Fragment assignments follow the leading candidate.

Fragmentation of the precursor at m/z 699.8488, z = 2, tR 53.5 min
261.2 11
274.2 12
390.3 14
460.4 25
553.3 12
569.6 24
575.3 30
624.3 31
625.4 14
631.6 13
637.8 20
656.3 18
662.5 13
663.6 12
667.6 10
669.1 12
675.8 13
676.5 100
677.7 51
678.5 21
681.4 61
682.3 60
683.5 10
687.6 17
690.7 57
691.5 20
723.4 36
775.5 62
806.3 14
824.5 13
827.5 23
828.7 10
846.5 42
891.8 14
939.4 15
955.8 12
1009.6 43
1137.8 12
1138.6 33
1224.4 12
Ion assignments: 274.2 = y_2; 460.4 = y_4; 575.3 = y_5; 676.5 = y_6; 775.5 = y_7; 846.5 = y_8; 1009.6 = y_9; 1138.6 = y_10; 261.2 = b_2; 390.3 = b_3; 553.3 = b_4; 624.3 = b_5; 723.4 = b_6; 824.5 = b_7; 939.4 = b_8; 690.7 = precursor-H2O^2; 625.4 = b_5 iso1
Plausible peptides: {"FLEYAVTDGEVR": 0.99}
Modifications: none; Monoisotopic mass: 1397.6827 Da; Explained intensity: 54%; Bonds covered: 8 of 11; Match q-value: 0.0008; Neutral mass: 1397.683 Da; Residues the ladder does not order: F1-L2, G9-E10, V11-R12

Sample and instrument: The analysed material came from Magallana gigas. The sample: material: gill mitochondria. The protease here was trypsin. Acquired with CID fragmentation. The fragment scans are low resolution (about ±0.5 m/z).